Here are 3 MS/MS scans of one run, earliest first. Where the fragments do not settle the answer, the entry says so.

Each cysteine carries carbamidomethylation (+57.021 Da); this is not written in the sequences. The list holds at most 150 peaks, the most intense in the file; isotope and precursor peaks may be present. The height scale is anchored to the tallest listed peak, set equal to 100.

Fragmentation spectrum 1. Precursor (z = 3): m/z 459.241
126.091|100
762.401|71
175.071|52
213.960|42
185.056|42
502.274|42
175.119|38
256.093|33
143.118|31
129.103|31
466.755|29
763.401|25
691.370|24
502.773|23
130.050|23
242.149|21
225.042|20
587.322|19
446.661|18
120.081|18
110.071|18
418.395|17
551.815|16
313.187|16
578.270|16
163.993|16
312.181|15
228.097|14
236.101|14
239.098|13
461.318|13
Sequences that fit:
1. DSAVAK[+42.0106]ALEHHR (prob. 0.99)
Cleavages seen: 9 of 11 | Protein match: MICOS complex subunit MIC60 (IMMT, Q16891) | Organism: Homo sapiens | Neutral mass: 1374.701 Da | Order taken from the database: D1-S2, E9-H10
Marked peaks: imm. K(ac)-NH3 = 126.091 | y6 = 762.401 | a2 = 175.071 | b2-H2O = 185.056 | y8++ = 502.274 | y1 = 175.119 | b3-H2O = 256.093 | imm. K(ac) = 143.118 | y7++ = 466.755 | y6 M+1 = 763.401 | y5 = 691.370 | y8++ M+1 = 502.773 | internal AK[+42.0106] = 242.149 | y10++ = 587.322 | imm. H = 110.071 | y9++ = 551.815 | internal AK[+42.0106]A = 313.187 | y4 = 578.270 | y2 = 312.181

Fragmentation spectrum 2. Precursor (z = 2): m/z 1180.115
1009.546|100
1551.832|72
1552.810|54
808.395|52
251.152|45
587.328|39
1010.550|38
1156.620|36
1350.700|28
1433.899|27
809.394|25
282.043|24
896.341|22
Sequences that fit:
1. HLSGIDANPNALFPPVEFPAPR (prob. 0.60)
Neutral mass: 2358.215 Da
Marked peaks: y9 = 1009.546 | y14 = 1551.832 | b8 = 808.395 | b2 = 251.152 | y5 = 587.328 | y9 M+1 = 1010.550 | y10 = 1156.620 | b13 = 1350.700 | b8 M+1 = 809.394

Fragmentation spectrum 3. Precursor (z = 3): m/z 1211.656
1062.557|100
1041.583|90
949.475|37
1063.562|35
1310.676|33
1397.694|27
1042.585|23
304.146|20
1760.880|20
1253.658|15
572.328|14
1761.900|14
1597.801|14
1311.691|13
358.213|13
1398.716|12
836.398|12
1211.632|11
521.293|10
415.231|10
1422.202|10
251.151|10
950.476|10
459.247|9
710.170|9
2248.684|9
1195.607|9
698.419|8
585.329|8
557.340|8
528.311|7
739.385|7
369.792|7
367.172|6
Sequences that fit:
1. HLNDLENIIPFLGIGLLYSLSGPDPSTAILHFR (prob. 0.90)
Cleavages seen: 12 of 32 | Protein match: Microsomal glutathione S-transferase 1 (MGST1, P10620) | Organism: Homo sapiens | Neutral mass: 3631.946 Da | Order taken from the database: H1-L2, N3-N7, P10-L17, S19-L20, P23-D24, P25-I29, H31-R33
Marked peaks: b9 = 1062.557 | y9 = 1041.583 | b8 = 949.475 | b9 M+1 = 1063.562 | y12 = 1310.676 | y13 = 1397.694 | y9 M+1 = 1042.585 | y16 = 1760.880 | y11 = 1253.658 | y4 = 572.328 | y15 = 1597.801 | internal IPF = 358.213 | b7 = 836.398 | y9++ = 521.293 | internal PFLG = 415.231 | b2 = 251.151 | b8 M+1 = 950.476 | y3 = 459.247

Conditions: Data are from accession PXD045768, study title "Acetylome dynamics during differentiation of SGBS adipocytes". Source species: Homo sapiens. The sample: strain: SGBS; material: differentiating adipocytes (cells); treatment: adipogenic differentiation; extract: acetyl-lysine immunoaffinity enriched peptides. Digested with trypsin. Run on Q Exactive HF.